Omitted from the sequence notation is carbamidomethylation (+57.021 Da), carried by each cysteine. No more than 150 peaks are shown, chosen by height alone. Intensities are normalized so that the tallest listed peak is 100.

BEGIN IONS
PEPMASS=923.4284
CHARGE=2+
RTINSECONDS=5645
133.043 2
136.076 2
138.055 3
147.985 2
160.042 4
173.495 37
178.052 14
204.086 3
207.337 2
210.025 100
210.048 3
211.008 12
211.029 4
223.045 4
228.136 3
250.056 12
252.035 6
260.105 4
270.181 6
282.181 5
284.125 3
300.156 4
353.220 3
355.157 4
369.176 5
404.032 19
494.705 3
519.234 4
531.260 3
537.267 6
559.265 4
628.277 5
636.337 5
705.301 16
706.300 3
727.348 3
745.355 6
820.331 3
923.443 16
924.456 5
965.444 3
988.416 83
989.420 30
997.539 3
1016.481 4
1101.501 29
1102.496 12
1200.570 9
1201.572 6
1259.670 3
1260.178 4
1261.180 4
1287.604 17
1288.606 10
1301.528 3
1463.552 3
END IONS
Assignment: LADCVSVLPADGESCPR
Probability: 0.99
Theoretical neutral mass: 1844.8397 Da | Bond coverage: 8 of 16 | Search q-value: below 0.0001 | Taxon: Mus musculus | Observed mass: 1844.842 Da | Stretches of unproven order: L1-D3, C4-V5, P9-A10, G12-E13, S14-R17
Ion assignments:
- imm(C(cam)), 133.043
- int. LPA, 282.181
- int. PAD, 284.125
- b3, 300.156
- y4, 519.234
- b6-H2O, 628.277
- y6, 705.301
- y6 M+1, 706.300
- b7-H2O, 727.348
- b7, 745.355
- y7, 820.331
- y9, 988.416
- y9 M+1, 989.420
- y10, 1101.501
- y10 M+1, 1102.496
- y11, 1200.570
- y11 M+1, 1201.572
- y12, 1287.604
- y12 M+1, 1288.606

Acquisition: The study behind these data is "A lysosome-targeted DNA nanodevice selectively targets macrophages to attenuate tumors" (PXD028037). organism=Mus musculus. The study asks why tumor-associated macrophages cross-present antigens poorly, linking this to hyperactive lysosomal cysteine protease activity, and tests a lysosome-targeted DNA nanodevice (E64-DNA) that inhibits these proteases in mouse tumor models. Proteomics compared whole-cell lysates of M1 and M2 bone marrow-derived macrophages and sorted M1-like and M2-like tumor-associated macrophages. Proteolytic enzyme: trypsin. The instrument in this experiment was Orbitrap Fusion Lumos; ions were fragmented by HCD.